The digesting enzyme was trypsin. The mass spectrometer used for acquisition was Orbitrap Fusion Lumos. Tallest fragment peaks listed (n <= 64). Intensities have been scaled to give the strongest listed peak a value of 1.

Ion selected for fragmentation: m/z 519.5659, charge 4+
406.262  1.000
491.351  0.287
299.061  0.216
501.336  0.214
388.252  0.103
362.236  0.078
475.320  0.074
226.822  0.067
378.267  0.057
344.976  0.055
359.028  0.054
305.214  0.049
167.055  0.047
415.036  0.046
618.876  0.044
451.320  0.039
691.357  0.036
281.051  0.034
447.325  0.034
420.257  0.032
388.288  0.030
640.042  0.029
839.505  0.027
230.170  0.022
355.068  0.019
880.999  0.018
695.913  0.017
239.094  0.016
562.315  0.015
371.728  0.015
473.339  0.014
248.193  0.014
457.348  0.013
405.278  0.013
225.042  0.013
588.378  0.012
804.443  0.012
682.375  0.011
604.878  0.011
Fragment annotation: 305.21 [cleaved tag] | 618.88 [b(6)++] | 451.32 [y(1)] | 691.36 [b(4)] | 420.26 [y(5)++] | 839.51 [y(5)] | 695.91 [b(8)++] | 562.32 [b(3)] | 371.73 [y(4)++] | 405.28 [a(2)] | 588.38 [y(2)] | 804.44 [b(5)]
Best candidate: (tmtpro)-AGEEIK(tmtpro)PGPHK(tmtpro) (65%); alternatively (tmtpro)-AGEELK(tmtpro)PGPHK(tmtpro) (25%)
I/L variants: identical fragment masses.
Observed mass: 2074.234 Da